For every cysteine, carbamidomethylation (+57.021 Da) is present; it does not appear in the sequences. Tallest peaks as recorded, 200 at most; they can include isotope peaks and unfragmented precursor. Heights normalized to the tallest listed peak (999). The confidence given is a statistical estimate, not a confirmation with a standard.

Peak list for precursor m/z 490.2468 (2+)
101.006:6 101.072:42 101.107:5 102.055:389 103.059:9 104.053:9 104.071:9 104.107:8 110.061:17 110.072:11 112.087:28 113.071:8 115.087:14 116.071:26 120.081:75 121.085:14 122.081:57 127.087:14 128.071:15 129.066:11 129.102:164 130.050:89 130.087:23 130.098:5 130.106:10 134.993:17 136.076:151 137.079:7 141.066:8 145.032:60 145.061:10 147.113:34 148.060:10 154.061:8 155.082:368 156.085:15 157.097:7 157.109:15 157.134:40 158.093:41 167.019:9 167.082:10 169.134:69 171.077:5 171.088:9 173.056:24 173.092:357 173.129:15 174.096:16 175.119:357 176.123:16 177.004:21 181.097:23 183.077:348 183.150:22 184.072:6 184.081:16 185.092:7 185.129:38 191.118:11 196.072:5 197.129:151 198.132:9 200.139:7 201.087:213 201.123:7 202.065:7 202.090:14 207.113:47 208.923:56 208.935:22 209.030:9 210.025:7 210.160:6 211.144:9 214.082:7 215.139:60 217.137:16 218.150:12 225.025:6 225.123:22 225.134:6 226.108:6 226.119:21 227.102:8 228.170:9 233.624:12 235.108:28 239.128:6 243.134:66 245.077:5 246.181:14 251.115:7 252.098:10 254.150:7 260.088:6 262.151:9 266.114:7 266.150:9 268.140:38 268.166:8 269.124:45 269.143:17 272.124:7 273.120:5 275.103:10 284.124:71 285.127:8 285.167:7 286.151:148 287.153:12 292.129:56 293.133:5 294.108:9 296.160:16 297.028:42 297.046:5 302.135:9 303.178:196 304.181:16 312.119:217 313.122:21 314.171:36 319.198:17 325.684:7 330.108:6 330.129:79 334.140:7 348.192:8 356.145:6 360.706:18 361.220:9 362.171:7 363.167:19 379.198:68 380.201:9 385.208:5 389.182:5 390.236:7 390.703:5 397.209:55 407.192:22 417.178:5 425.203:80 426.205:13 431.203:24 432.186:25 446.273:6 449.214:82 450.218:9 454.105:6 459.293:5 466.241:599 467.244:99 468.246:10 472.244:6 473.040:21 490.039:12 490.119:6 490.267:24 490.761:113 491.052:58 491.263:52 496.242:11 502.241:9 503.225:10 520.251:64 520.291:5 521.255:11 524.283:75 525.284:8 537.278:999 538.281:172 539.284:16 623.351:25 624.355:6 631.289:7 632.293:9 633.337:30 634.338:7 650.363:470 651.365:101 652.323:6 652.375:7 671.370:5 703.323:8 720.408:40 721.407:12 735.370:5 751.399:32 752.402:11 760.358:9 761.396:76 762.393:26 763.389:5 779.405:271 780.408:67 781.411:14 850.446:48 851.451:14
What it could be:
* EAELAYQR [very strong]
Mods: none | Molecular formula: C42H66N12O15 | Monoisotopic mass: 978.4771 Da | Mass error: +2.0 ppm | Matched intensity: 68% | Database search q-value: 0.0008 | Neutral mass: 978.479 Da | Order not shown by the fragments: none
Identified fragments:
- 101.072: imm. Q
- 102.055: a1
- 103.059: a1 iso1
- 112.087: imm. R-NH3
- 136.076: imm. Y
- 137.079: imm. Y iso1
- 157.109: y1-H2O
- 157.134: LA-CO internal
- 158.093: y1-NH3
- 173.092: a2
- 174.096: a2 iso1
- 175.119: y1
- 176.123: y1 iso1
- 183.077: b2-H2O
- 184.081: b2-H2O iso1
- 185.129: LA internal
- 201.087: b2
- 202.090: b2 iso1
- 207.113: AY-CO internal
- 215.139: EL-CO internal
- 225.123: EL-H2O internal
- 235.108: AY internal
- 243.134: EL internal
- 285.167: y2-H2O
- 286.151: y2-NH3
- 287.153: y2-NH3 iso1
- 292.129: YQ internal
- 293.133: YQ internal iso1
- 296.160: AEL-H2O internal
- 302.135: a3
- 303.178: y2
- 304.181: y2 iso1
- 312.119: b3-H2O
- 313.122: b3-H2O iso1
- 314.171: AEL internal
- 325.684: y5^2
- 330.129: b3
- 348.192: LAY internal
- 363.167: AYQ internal
- 385.208: AELA internal
- 425.203: b4-H2O
- 426.205: b4-H2O iso1
- 449.214: y3-NH3
- 450.218: y3-NH3 iso1
- 466.241: y3
- 467.244: y3 iso1
- 468.246: y3 iso2
- 496.242: b5-H2O
- 520.251: y4-NH3
- 521.255: y4-NH3 iso1
- 537.278: y4
- 538.281: y4 iso1
- 539.284: y4 iso2
- 633.337: y5-NH3
- 634.338: y5-NH3 iso1
- 650.363: y5
- 651.365: y5 iso1
- 761.396: y6-H2O
- 762.393: y6-H2O iso1
- 779.405: y6
- 780.408: y6 iso1
- 781.411: y6 iso2
- 850.446: y7
- 851.451: y7 iso1

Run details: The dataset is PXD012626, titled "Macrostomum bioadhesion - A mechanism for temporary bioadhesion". The sample originates from Macrostomum lignano. Recorded for this sample: strain: DV1. Digestion was done with trypsin. The instrument in this experiment was Q Exactive; ions were fragmented by HCD.